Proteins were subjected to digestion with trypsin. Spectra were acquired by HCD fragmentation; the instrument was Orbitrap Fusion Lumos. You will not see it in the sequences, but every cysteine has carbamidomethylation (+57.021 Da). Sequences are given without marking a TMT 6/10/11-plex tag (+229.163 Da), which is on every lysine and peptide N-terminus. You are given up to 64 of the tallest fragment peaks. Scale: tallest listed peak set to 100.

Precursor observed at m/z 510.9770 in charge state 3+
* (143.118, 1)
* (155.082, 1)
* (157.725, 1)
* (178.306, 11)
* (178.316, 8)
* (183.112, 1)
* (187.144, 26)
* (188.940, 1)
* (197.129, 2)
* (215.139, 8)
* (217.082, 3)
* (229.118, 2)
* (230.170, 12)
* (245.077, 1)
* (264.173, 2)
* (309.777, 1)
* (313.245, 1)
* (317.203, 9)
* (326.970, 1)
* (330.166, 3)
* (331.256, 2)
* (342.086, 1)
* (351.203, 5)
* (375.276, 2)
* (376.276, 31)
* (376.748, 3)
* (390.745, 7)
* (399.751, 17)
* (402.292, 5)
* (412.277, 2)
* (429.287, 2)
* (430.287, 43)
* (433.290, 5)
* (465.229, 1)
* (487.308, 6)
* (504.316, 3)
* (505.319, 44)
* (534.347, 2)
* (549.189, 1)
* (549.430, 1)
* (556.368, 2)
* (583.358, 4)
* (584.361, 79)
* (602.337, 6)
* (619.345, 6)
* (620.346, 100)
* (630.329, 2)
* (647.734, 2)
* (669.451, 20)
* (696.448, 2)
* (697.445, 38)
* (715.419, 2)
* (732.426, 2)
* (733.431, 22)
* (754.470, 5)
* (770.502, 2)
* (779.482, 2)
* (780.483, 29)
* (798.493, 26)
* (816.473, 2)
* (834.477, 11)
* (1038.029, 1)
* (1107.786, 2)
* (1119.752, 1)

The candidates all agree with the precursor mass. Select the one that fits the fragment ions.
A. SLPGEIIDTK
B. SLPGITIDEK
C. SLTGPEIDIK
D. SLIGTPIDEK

B, peptide SLPGITIDEK. How many b and y ions match? 4 for A, 10 for B, 3 for C and 7 for D.

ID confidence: confident, 99%
Fragment assignments:
376.276	y1
505.319	y2
620.346	y3
733.431	y4
834.477	y5
317.203	b1
430.287	b2
584.361	b4
697.445	b5
798.493	b6
487.308	y2-H2O
602.337	y3-H2O
715.419	y4-H2O
816.473	y5-H2O
412.277	b2-H2O
780.483	b6-H2O
402.292	a2
556.368	a4
669.451	a5
770.502	a6
155.082	int PG
187.144	int IT-CO
197.129	int IT-H2O
215.139	int IT
217.082	int DE-CO
229.118	int ID
245.077	int DE
330.166	int TID
230.170	whole tag